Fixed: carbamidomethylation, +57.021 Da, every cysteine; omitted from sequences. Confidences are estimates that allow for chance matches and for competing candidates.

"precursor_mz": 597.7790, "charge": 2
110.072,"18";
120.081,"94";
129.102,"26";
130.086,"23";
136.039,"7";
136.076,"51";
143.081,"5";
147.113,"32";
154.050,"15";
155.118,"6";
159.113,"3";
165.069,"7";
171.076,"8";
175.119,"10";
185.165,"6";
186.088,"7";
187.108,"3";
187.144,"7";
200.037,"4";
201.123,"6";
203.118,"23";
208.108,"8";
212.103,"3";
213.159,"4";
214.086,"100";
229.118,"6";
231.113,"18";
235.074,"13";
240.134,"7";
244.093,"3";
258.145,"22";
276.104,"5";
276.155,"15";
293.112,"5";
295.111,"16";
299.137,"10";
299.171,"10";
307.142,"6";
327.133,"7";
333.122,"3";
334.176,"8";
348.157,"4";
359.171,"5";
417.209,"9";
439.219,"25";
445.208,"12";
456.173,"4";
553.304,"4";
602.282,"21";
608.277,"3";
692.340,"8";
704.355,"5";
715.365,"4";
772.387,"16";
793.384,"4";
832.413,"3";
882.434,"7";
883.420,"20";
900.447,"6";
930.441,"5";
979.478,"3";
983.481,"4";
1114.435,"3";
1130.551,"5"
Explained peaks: immonium F = 120.081, immonium Y = 136.076, y1 = 147.113, y1-H2O = 129.102, y3 = 439.219, y1-NH3 = 130.086, y2-H2O = 258.145, y4 = 602.282, y7-NH3 = 883.420, b2-CH4SO = 231.113, b2 = 295.111, y6 = 772.387, y2 = 276.155, internal-YY-CO = 299.137, internal-QGI = 299.171, internal-GIY = 334.176, b6-CH4SO = 692.340, internal-QG = 186.088, y7-H2O = 882.434, internal-YY = 327.133, y7 = 900.447, internal-YE = 293.112, b3-CH4SO = 359.171, y8-CH4SO = 983.481, y5 = 715.365, internal-YYE = 456.173, internal-M[Oxidation]QG = 333.122
Suggested sequence: FM[Oxidation]QGIYYEK [very strong]
PTMs: oxidation on M2
Calculated mass: 1193.5427 Da
Precursor mass error: +0.6 ppm
Matched intensity: 58%
Backbone bonds with an ion: 7 of 8
Neutral mass: 1193.543 Da
Order not shown by the fragments: F1-M2

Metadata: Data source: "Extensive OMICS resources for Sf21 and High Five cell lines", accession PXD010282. The study's record names Spodoptera frugiperda and Trichoplusia ni. Conditions of this sample: strain: Sf21; material: cells; extract: tryptic peptides, high pH reversed-phase prefractionated; method: MaxQuant Andromeda peak list, HCD FTMS. Protease used: trypsin. Where isotope peaks gave a fragment's charge, it was converted to its singly charged m/z.